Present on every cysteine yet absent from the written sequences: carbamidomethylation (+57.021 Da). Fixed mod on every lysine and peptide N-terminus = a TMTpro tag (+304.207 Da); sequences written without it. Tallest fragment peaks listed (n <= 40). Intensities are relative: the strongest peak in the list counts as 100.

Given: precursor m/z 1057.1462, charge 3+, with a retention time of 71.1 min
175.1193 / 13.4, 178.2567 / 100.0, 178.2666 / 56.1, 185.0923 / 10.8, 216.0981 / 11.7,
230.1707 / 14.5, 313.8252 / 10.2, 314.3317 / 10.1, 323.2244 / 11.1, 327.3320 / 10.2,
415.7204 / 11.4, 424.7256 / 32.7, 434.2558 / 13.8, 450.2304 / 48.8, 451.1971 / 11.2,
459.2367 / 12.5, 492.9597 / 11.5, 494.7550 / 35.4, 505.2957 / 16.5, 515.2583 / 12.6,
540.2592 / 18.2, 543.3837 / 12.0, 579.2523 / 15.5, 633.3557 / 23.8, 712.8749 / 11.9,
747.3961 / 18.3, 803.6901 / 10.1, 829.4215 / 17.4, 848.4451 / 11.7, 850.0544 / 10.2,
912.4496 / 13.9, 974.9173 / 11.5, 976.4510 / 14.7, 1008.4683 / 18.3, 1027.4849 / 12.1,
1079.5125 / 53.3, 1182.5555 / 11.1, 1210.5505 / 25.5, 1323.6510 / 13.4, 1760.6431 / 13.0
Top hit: EAQNTCAMLTTFNEVDM(+15.99)SNIQEM(+15.99)R
Confidence: 0.99
Close rivals: none close
Modified residues: oxidation on M17 and oxidation on M23 | Matched intensity: 37% | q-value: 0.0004 | Species: Mus musculus | Residues whose order the peaks leave open: T10-I20, E22-M23
Annotation:
y1: 175.1193
b1: 434.2558
y3: 451.1971
b2: 505.2957
y4-CH4SO: 515.2583
y4: 579.2523
b3: 633.3557
b4: 747.3961
y7-CH4SO: 829.4215
b5: 848.4451
y8-CH4SO: 976.4510
b6: 1008.4683
b7: 1079.5125
a8: 1182.5555
b8: 1210.5505
b9: 1323.6510

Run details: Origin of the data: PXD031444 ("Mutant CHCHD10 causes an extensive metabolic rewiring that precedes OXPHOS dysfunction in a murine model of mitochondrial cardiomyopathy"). The biological material was derived from Mus musculus. Sample details: material: heart. Protease: trypsin. MS/MS on Orbitrap Fusion Lumos, fragmentation by HCD.